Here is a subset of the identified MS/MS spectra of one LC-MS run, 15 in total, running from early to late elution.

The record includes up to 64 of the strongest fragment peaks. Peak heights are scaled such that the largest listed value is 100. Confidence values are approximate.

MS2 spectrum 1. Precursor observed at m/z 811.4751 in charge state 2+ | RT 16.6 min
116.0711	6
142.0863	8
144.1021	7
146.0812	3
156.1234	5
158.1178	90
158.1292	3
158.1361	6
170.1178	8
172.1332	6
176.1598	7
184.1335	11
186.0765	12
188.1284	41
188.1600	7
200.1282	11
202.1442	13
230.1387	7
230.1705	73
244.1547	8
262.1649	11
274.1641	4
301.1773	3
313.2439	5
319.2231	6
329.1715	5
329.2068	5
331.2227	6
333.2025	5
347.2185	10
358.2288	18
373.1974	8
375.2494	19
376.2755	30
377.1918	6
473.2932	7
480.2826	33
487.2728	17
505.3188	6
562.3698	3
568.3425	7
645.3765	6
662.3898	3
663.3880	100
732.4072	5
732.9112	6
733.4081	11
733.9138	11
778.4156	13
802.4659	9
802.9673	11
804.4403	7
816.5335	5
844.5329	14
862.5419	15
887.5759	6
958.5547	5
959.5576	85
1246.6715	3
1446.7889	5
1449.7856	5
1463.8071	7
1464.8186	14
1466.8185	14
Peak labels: [(376.28, "y1+ +K[+229.1629]"), (505.32, "y2+ +E"), (663.39, "y4+ +GT"), (778.42, "y5+ +D"), (568.34, "y6++ +K[+229.1629]"), (358.23, "b1+ +[+229.1629]-Q"), (487.27, "b2+ +E"), (844.53, "b3+ +K[+229.1629]"), (959.56, "b4+ +D"), (480.28, "b4++"), (1246.67, "b7+ +GTE"), (645.38, "y4-H2O+"), (816.53, "a3+"), (802.47, "parent-H2O++"), (802.97, "parent-NH3++"), (230.17, "intact tag")]
First choice: [+229.1629]-QEK[+229.1629]DGTEK[+229.1629] (0.99)

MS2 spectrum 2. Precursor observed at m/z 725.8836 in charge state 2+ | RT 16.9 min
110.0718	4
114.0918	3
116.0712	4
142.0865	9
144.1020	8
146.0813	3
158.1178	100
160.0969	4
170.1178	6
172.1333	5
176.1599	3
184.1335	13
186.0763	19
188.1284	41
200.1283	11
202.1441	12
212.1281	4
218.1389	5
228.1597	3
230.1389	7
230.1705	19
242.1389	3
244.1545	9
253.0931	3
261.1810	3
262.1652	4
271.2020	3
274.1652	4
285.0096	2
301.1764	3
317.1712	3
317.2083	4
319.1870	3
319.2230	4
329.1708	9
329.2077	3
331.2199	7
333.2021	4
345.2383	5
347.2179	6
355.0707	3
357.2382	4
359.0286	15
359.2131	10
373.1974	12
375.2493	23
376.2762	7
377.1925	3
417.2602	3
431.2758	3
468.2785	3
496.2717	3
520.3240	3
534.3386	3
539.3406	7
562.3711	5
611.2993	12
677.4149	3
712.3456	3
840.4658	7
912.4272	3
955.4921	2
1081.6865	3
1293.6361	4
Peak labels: [(376.28, "y1+ +K[+229.1629]"), (539.34, "y2+ +Y"), (840.47, "y5+ +TAE"), (955.49, "y6+ +D"), (359.21, "b1+ +[+229.1629]-E"), (496.27, "b2+ +H"), (611.30, "b3+ +D"), (712.35, "b4+ +T"), (912.43, "b6+ +AE"), (331.22, "a1+"), (468.28, "a2+"), (110.07, "Imm-H"), (230.17, "intact tag")]
First choice: [+229.1629]-EHDTAEYK[+229.1629] (0.90)

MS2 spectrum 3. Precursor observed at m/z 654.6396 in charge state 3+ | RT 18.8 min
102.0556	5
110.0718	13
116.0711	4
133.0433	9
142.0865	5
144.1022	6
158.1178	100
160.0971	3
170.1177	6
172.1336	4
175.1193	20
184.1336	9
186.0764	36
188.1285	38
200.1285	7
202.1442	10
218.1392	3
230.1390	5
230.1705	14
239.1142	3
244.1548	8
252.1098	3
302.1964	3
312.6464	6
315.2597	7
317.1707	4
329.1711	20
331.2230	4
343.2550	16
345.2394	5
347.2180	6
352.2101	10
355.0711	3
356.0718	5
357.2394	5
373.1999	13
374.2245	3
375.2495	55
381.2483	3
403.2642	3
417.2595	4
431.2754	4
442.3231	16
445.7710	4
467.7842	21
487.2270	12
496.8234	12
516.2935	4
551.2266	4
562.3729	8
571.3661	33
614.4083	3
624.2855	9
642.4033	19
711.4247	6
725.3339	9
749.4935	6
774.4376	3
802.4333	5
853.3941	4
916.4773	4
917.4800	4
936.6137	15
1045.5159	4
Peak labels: [(175.12, "y1+ +R"), (551.23, "y4+ +NM[+15.9949]D"), (343.26, "b1+ +[+229.1629]-L"), (442.32, "b2+ +V"), (571.37, "b3+ +E"), (642.40, "b4+ +A"), (802.43, "b5+ +C[+57.0215]"), (916.48, "b6+ +N"), (1045.52, "b7+ +E"), (487.23, "y4-CH4SO+"), (624.29, "y5-CH4SO+"), (725.33, "y6-CH4SO+"), (853.39, "y7-CH4SO+"), (315.26, "a1+"), (614.41, "a4+"), (774.44, "a5+"), (102.06, "Imm-E"), (110.07, "Imm-H"), (133.04, "Imm-C(cam)"), (230.17, "intact tag"), (917.48, "b6+ isotope")]
First choice: [+229.1629]-LVEAC[+57.0215]NEQTHNM[+15.9949]DR (0.99)

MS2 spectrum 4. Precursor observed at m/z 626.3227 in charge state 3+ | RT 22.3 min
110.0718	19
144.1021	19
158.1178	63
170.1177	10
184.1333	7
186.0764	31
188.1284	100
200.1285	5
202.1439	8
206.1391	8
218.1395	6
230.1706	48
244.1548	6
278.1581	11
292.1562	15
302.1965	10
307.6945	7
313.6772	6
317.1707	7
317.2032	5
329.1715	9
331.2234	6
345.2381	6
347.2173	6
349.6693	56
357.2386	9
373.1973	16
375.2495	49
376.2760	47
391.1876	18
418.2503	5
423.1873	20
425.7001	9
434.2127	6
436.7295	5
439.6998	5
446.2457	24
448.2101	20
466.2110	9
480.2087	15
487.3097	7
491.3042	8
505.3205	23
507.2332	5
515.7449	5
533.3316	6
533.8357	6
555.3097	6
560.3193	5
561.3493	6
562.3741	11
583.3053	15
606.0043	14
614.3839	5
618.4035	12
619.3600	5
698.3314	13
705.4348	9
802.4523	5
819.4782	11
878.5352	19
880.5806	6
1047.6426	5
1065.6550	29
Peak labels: [(376.28, "y1+ +K[+229.1629]"), (505.32, "y2+ +E"), (618.40, "y3+ +L"), (705.43, "y4+ +S"), (819.48, "y5+ +N"), (317.20, "b1+ +[+229.1629]-S"), (446.25, "b2+ +E"), (583.31, "b3+ +H"), (292.16, "b3++"), (698.33, "b4+ +D"), (349.67, "b4++"), (423.19, "b5++ +M[+15.9949]"), (480.21, "b6++ +N"), (487.31, "y2-H2O+"), (244.15, "y2-H2O++"), (802.45, "y5-NH3+"), (418.25, "a2+"), (555.31, "a3+"), (110.07, "Imm-H"), (230.17, "intact tag")]
First choice: [+229.1629]-SEHDM[+15.9949]NVNSLEK[+229.1629] (0.99)

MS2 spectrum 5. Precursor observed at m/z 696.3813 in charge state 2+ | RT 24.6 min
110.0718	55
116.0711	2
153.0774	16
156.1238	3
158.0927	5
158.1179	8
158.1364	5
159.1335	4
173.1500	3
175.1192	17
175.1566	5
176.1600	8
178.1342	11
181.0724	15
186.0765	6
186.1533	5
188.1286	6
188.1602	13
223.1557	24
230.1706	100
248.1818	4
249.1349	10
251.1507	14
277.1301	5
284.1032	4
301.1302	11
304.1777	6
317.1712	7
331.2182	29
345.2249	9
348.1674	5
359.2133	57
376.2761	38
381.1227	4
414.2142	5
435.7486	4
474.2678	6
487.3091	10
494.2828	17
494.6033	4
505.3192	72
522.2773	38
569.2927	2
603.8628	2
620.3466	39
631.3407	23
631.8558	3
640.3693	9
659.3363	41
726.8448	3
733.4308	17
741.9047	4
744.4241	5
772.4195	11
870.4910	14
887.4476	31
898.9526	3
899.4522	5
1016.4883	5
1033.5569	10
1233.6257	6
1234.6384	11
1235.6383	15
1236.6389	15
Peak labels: [(376.28, "y1+ +K[+229.1629]"), (505.32, "y2+ +E"), (620.35, "y3+ +D"), (733.43, "y4+ +I"), (870.49, "y5+ +H"), (435.75, "y5++"), (1033.56, "y6+ +Y"), (359.21, "b1+ +[+229.1629]-E"), (522.28, "b2+ +Y"), (659.34, "b3+ +H"), (772.42, "b4+ +I"), (887.45, "b5+ +D"), (1016.49, "b6+ +E"), (487.31, "y2-H2O+"), (331.22, "a1+"), (494.28, "a2+"), (631.34, "a3+"), (744.42, "a4+"), (223.16, "int. HI-CO"), (251.15, "int. HI"), (301.13, "int. YH"), (414.21, "int. YHI"), (110.07, "Imm-H"), (230.17, "intact tag")]
First choice: [+229.1629]-EYHIDEK[+229.1629] (0.99)

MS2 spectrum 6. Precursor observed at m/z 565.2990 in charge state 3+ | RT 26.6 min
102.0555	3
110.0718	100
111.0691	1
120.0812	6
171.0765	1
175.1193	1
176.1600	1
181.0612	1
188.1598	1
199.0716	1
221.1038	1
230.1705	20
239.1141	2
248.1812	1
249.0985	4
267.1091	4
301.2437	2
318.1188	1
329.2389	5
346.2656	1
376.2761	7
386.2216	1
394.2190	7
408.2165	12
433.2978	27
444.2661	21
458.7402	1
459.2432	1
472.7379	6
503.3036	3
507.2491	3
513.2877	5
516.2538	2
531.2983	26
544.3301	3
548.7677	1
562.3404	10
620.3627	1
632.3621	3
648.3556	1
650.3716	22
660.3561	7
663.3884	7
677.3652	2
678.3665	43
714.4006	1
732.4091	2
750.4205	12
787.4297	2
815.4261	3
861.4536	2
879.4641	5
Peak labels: [(376.28, "y1+ +K[+229.1629]"), (433.30, "y2+ +G"), (562.34, "y3+ +E"), (663.39, "y4+ +T"), (750.42, "y5+ +S"), (879.46, "y6+ +E"), (329.24, "b1+ +[+229.1629]-V"), (444.27, "b2+ +D"), (531.30, "b3+ +S"), (678.37, "b4+ +F"), (815.43, "b5+ +H"), (408.22, "b5++"), (472.74, "b6++ +E"), (516.25, "b7++ +S"), (544.33, "y3-H2O+"), (732.41, "y5-H2O+"), (861.45, "y6-H2O+"), (513.29, "b3-H2O+"), (660.36, "b4-H2O+"), (507.25, "b7-H2O++"), (301.24, "a1+"), (503.30, "a3+"), (650.37, "a4+"), (787.43, "a5+"), (239.11, "int. HE-CO"), (249.10, "int. HE-H2O"), (267.11, "int. HE"), (102.06, "Imm-E"), (110.07, "Imm-H"), (120.08, "Imm-F"), (230.17, "intact tag")]
First choice: [+229.1629]-VDSFHESTEGK[+229.1629] (0.99)

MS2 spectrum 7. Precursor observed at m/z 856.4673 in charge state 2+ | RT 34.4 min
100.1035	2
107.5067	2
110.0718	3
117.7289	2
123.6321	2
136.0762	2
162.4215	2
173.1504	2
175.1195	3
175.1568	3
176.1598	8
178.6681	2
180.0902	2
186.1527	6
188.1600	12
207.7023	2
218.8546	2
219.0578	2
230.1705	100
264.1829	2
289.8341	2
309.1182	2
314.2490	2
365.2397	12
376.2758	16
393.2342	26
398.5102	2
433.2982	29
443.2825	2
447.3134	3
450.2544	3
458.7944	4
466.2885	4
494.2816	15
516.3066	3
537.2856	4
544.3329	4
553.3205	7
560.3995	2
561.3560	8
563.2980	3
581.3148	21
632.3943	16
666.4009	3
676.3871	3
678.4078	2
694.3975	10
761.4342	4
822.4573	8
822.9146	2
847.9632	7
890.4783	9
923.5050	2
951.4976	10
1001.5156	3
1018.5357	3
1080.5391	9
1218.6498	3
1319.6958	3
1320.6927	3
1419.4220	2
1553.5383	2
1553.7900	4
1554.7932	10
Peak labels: [(376.28, "y1+ +K[+229.1629]"), (433.30, "y2+ +G"), (561.36, "y3+ +Q"), (632.39, "y4+ +A"), (761.43, "y5+ +E"), (890.48, "y6+ +E"), (1018.54, "y7+ +Q"), (1218.65, "y9+ +SL"), (1319.70, "y10+ +T"), (393.23, "b1+ +[+229.1629]-Y"), (494.28, "b2+ +T"), (581.31, "b3+ +S"), (694.40, "b4+ +L"), (822.46, "b5+ +Q"), (951.50, "b6+ +E"), (1080.54, "b7+ +E"), (544.33, "y3-NH3+"), (1001.52, "y7-NH3+"), (563.30, "b3-H2O+"), (676.39, "b4-H2O+"), (365.24, "a1+"), (466.29, "a2+"), (553.32, "a3+"), (666.40, "a4+"), (923.51, "a6+"), (136.08, "Imm-Y"), (230.17, "intact tag"), (1320.69, "y10+ isotope")]
First choice: [+229.1629]-YTSLQEEAQGK[+229.1629] (0.99)

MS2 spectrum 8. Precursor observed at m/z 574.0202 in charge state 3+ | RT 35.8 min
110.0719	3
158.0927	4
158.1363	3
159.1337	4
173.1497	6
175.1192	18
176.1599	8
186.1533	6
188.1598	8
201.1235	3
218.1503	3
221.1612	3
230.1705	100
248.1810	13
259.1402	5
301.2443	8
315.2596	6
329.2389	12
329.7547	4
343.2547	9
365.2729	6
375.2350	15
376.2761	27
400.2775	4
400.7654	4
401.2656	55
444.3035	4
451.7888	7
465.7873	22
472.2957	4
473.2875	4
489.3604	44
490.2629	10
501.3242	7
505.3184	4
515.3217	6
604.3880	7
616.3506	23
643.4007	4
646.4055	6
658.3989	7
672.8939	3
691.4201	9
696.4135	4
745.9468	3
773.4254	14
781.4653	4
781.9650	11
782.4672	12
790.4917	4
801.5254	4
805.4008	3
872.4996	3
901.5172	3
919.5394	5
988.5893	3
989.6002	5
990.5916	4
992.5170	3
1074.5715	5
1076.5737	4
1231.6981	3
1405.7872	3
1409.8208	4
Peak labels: [(376.28, "y1+ +K[+229.1629]"), (489.36, "y2+ +L"), (604.39, "y3+ +D"), (691.42, "y4+ +S"), (790.49, "y5+ +V"), (919.54, "y6+ +E"), (696.41, "y8++ +K[+229.1629]D"), (329.24, "b1+ +[+229.1629]-V"), (801.53, "b3+ +K[+229.1629]D"), (401.27, "b3++"), (465.79, "b4++ +E"), (515.32, "b5++ +V"), (1231.70, "b7+ +SD"), (616.35, "b7++"), (672.89, "b8++ +L"), (901.52, "y6-H2O+"), (301.24, "a1+"), (230.17, "intact tag")]
First choice: [+229.1629]-VK[+229.1629]DEVSDLK[+229.1629] (0.99)

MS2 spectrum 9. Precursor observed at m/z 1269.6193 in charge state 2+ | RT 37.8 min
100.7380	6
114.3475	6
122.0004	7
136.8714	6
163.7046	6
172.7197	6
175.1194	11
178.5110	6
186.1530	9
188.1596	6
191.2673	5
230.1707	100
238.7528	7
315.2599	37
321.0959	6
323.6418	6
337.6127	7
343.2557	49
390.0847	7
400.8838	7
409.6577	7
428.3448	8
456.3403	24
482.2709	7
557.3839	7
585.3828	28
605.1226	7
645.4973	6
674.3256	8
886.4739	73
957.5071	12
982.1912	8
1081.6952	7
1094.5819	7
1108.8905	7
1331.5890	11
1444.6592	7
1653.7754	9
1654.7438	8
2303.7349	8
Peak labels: [(175.12, "y1+ +R"), (1331.59, "y13+"), (1444.66, "y14+ +L"), (343.26, "b1+ +[+229.1629]-L"), (456.34, "b2+ +L"), (585.38, "b3+ +E"), (886.47, "b6+ +GED"), (957.51, "b7+ +A"), (315.26, "a1+"), (428.34, "a2+"), (557.38, "a3+"), (230.17, "intact tag")]
First choice: [+229.1629]-LLEGEDAHLSSSQFSSGSQSSR (0.90)

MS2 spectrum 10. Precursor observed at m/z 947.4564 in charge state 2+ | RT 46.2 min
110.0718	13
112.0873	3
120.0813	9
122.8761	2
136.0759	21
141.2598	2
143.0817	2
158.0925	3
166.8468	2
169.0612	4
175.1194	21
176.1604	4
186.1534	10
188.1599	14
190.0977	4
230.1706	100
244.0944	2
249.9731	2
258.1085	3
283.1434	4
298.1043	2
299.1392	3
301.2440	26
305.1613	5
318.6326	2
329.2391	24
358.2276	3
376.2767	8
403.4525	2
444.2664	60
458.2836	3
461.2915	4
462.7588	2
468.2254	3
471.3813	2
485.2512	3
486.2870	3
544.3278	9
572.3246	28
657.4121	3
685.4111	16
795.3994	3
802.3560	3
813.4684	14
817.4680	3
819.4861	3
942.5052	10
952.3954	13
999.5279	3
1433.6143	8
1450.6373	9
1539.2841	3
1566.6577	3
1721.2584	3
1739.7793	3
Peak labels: [(175.12, "y1+ +R"), (485.25, "y3+ +YF"), (952.40, "y7+"), (1450.64, "y11+"), (329.24, "b1+ +[+229.1629]-V"), (444.27, "b2+ +D"), (572.32, "b3+ +Q"), (685.41, "b4+ +L"), (813.47, "b5+ +Q"), (942.51, "b6+ +E"), (999.53, "b7+ +G"), (158.09, "y1-NH3+"), (305.16, "y2-NH3+"), (468.23, "y3-NH3+"), (1433.61, "y11-NH3+"), (301.24, "a1+"), (544.33, "a3+"), (657.41, "a4+"), (244.09, "int. DQ"), (258.11, "int. QE"), (112.09, "Imm-R-NH3"), (120.08, "Imm-F"), (136.08, "Imm-Y"), (230.17, "intact tag")]
First choice: [+229.1629]-VDQLQEGC[+57.0215]SYYFR (0.99)

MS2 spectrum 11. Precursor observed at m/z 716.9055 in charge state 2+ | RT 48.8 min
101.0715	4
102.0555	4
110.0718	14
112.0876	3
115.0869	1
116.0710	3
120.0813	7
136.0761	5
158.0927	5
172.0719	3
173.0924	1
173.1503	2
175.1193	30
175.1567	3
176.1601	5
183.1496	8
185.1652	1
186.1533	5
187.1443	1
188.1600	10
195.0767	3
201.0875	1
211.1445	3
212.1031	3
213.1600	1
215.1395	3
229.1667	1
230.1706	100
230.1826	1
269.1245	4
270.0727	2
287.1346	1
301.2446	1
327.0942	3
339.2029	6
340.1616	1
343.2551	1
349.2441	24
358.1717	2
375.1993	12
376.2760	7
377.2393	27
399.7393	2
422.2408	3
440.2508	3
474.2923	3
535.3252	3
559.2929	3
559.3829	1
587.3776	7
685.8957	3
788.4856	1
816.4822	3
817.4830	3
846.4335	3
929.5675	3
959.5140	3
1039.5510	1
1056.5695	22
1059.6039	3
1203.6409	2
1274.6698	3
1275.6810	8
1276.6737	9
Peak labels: [(175.12, "y1+ +R"), (375.20, "y3+ +AE"), (846.43, "y7+"), (959.51, "y8+ +I"), (1056.57, "y9+ +P"), (377.24, "b1+ +[+229.1629]-F"), (474.29, "b2+ +P"), (587.38, "b3+ +I"), (816.48, "b5+ +QT"), (929.57, "b6+ +L"), (158.09, "y1-NH3+"), (287.13, "y2-NH3+"), (358.17, "y3-NH3+"), (1039.55, "y9-NH3+"), (349.24, "a1+"), (559.38, "a3+"), (788.49, "a5+"), (339.20, "int. PIQ"), (440.25, "int. PIQT"), (101.07, "Imm-Q"), (102.06, "Imm-E"), (112.09, "Imm-R-NH3"), (120.08, "Imm-F"), (230.17, "intact tag")]
First choice: [+229.1629]-FPIQTLEAER (0.99)

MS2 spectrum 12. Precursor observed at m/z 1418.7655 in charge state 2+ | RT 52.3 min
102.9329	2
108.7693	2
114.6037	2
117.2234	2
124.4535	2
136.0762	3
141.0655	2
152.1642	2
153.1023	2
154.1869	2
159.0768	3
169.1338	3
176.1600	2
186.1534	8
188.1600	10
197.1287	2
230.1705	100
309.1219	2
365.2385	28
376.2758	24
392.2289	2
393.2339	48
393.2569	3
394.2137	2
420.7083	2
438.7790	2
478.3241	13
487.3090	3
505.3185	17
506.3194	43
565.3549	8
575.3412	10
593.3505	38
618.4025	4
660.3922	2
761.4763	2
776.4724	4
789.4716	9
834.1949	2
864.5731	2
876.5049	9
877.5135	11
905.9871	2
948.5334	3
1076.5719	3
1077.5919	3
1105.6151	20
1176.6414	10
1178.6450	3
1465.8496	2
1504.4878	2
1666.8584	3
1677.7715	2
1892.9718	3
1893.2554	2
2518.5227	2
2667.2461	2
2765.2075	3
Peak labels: [(376.28, "y1+ +K[+229.1629]"), (505.32, "y2+ +E"), (618.40, "y3+ +I"), (776.47, "y5+ +GT"), (877.51, "y6+ +T"), (1105.62, "y8+ +PM"), (1176.64, "y9+ +A"), (393.23, "b1+ +[+229.1629]-Y"), (506.32, "b2+ +L"), (593.35, "b3+ +S"), (789.47, "b5+ +PV"), (876.50, "b6+ +S"), (487.31, "y2-H2O+"), (575.34, "b3-H2O+"), (365.24, "a1+"), (478.32, "a2+"), (565.35, "a3+"), (761.48, "a5+"), (141.07, "int. SA-H2O"), (159.08, "int. SA"), (169.13, "int. PV-CO"), (197.13, "int. PV"), (136.08, "Imm-Y"), (230.17, "intact tag")]
First choice: [+229.1629]-YLSPVSAEGAQGGTIAPMTGTIEK[+229.1629] (0.99)

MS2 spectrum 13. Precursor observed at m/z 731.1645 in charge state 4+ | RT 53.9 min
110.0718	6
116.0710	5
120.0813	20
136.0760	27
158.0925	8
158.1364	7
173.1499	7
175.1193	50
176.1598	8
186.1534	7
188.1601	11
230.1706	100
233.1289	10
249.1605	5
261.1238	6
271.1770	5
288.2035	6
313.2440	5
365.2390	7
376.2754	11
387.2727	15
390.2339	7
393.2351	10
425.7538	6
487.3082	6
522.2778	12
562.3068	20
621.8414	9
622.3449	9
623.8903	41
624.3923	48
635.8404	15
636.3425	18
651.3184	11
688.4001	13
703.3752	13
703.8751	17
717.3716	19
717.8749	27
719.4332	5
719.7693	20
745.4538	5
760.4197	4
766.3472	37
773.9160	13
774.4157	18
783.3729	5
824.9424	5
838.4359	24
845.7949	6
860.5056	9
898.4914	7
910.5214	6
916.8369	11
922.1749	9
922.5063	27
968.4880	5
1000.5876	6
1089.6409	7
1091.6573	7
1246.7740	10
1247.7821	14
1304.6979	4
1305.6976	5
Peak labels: [(175.12, "y1+ +R"), (288.20, "y2+ +I"), (387.27, "y3+ +V"), (1246.77, "y8+"), (623.89, "y8++"), (719.43, "y13+++"), (393.24, "b1+ +[+229.1629]-Y"), (522.28, "b2+ +E"), (651.32, "b3+ +E"), (766.35, "b4+ +D"), (562.31, "b5++ +K[+229.1629]"), (635.84, "b6++ +F"), (717.37, "b7++ +Y"), (773.92, "b8++ +L"), (838.44, "b9++ +E"), (968.49, "b11++ +PY"), (845.79, "b14+++ +LK[+229.1629]E"), (158.09, "y1-NH3+"), (271.18, "y2-NH3+"), (365.24, "a1+"), (233.13, "int. PY-CO"), (261.12, "int. PY"), (487.31, "int. K[+229.1629]E"), (860.51, "int. PYLK[+229.1629]E"), (120.08, "Imm-F"), (136.08, "Imm-Y"), (230.17, "intact tag"), (624.39, "y8++ isotope"), (636.34, "b6++ isotope"), (717.87, "b7++ isotope"), (774.42, "b8++ isotope"), (1247.78, "y8+ isotope")]
First choice: [+229.1629]-YEEDK[+229.1629]FYLEPYLK[+229.1629]EVIR (0.99)

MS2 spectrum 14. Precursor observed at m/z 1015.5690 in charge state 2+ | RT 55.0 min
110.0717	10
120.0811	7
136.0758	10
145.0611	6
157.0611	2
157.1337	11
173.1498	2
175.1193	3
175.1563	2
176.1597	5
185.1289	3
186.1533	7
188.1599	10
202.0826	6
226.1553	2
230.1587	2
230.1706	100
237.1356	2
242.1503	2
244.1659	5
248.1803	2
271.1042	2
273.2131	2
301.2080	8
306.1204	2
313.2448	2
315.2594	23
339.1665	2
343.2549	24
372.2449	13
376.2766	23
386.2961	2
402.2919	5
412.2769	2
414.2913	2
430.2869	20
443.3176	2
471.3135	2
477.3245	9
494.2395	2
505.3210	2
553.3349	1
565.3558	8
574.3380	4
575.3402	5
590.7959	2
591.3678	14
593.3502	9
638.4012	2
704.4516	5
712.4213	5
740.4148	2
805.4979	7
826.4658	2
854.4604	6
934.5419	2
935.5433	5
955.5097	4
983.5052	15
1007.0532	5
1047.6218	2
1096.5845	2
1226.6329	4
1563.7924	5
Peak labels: [(376.28, "y1+ +K[+229.1629]"), (477.32, "y2+ +T"), (591.37, "y3+ +N"), (704.45, "y4+ +I"), (805.50, "y5+ +T"), (934.54, "y6+ +E"), (1047.62, "y7+ +L"), (343.25, "b1+ +[+229.1629]-L"), (430.29, "b2+ +S"), (593.35, "b3+ +Y"), (740.41, "b4+ +F"), (854.46, "b5+ +N"), (983.51, "b6+ +E"), (1096.58, "b7+ +L"), (574.34, "y3-NH3+"), (412.28, "b2-H2O+"), (575.34, "b3-H2O+"), (315.26, "a1+"), (402.29, "a2+"), (565.36, "a3+"), (712.42, "a4+"), (826.47, "a5+"), (955.51, "a6+"), (1007.05, "parent-NH3++"), (120.08, "Imm-F"), (136.08, "Imm-Y"), (230.17, "intact tag")]
First choice: [+229.1629]-LSYFNELETINTK[+229.1629] (0.99)

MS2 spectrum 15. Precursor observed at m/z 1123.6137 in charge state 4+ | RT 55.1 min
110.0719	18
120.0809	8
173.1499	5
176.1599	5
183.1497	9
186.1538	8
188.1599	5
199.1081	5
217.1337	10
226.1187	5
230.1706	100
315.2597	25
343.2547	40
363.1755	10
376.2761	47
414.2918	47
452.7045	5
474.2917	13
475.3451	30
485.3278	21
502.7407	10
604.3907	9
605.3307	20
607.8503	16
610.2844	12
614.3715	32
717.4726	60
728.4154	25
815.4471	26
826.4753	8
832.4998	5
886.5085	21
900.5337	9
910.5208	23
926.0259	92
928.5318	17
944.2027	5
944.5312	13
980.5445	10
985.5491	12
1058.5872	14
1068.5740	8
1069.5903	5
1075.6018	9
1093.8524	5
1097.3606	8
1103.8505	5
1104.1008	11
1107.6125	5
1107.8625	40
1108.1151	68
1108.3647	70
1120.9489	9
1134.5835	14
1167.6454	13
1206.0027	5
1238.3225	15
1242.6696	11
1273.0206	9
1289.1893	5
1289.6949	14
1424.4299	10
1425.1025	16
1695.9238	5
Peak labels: [(376.28, "y1+ +K[+229.1629]"), (475.35, "y2+ +V"), (604.39, "y3+ +E"), (717.47, "y4+ +L"), (832.50, "y5+ +D"), (1058.59, "y7+ +PE"), (607.85, "y8++ +R"), (926.03, "y14++"), (910.52, "y22+++"), (944.20, "y23+++ +T"), (343.25, "b1+ +[+229.1629]-I"), (414.29, "b2+ +A"), (485.33, "b3+ +A"), (614.37, "b4+ +E"), (728.42, "b5+ +N"), (815.45, "b6+ +S"), (928.53, "b7+ +I"), (985.55, "b8+ +G"), (315.26, "a1+"), (900.53, "a7+"), (1107.61, "parent-CH4SO++++"), (199.11, "int. TP"), (120.08, "Imm-F"), (230.17, "intact tag"), (944.53, "y23+++ isotope")]
First choice: [+229.1629]-IAAENSIGM[+15.9949]GPFVETPNALVIRDPITVPERPEDLEVK[+229.1629] (0.99)

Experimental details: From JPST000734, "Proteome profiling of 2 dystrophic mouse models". Organism: Mus musculus. Recorded for this sample: strain: C57BL/6 background; material: tibialis anterior muscle; health: mixed: healthy and Duchenne muscular dystrophy models; time: 80 weeks of age; multiplexed genotypes: wild type, mdx, mdx52 (3 mice each); fraction: IEF fraction 56. Digestion enzyme: trypsin. Instrument and fragmentation method: Q Exactive, HCD.